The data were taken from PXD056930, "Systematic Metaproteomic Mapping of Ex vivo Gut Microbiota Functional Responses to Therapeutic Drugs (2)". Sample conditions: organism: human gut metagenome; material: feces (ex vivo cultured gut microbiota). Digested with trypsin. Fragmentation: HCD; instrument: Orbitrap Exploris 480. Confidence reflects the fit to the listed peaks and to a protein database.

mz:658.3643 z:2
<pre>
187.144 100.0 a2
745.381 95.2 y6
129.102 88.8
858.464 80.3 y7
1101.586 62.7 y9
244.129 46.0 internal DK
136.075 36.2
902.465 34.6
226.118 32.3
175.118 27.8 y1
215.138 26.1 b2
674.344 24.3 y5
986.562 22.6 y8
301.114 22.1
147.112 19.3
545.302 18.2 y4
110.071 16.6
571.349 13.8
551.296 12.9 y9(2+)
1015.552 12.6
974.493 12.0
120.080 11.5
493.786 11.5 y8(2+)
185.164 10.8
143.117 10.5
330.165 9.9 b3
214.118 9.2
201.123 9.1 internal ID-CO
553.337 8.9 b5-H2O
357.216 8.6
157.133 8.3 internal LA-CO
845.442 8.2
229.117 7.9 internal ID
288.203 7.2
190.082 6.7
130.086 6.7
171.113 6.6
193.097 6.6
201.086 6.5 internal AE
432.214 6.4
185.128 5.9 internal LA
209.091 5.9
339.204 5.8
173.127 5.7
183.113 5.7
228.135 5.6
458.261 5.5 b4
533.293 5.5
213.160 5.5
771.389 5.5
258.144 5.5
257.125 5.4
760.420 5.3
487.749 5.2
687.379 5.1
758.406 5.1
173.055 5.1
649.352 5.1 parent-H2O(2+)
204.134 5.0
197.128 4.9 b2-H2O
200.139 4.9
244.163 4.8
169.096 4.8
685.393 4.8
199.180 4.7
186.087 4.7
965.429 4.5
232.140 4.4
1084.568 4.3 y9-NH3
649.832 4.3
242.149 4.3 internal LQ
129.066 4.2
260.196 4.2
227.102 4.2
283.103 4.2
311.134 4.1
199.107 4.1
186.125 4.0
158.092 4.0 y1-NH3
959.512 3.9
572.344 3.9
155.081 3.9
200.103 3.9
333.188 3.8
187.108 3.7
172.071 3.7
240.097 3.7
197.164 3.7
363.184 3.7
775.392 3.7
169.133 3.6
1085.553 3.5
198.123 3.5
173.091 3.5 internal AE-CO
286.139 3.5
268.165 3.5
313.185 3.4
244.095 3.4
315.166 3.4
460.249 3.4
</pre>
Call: TIDKLAELQER
Est. probability: 99%
PTMs: none
Precursor mass error: -0.2 ppm
Explained intensity: 50%
Cleavages seen: 7 of 10
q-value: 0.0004
Order taken from the database: T1-I2, L8-E10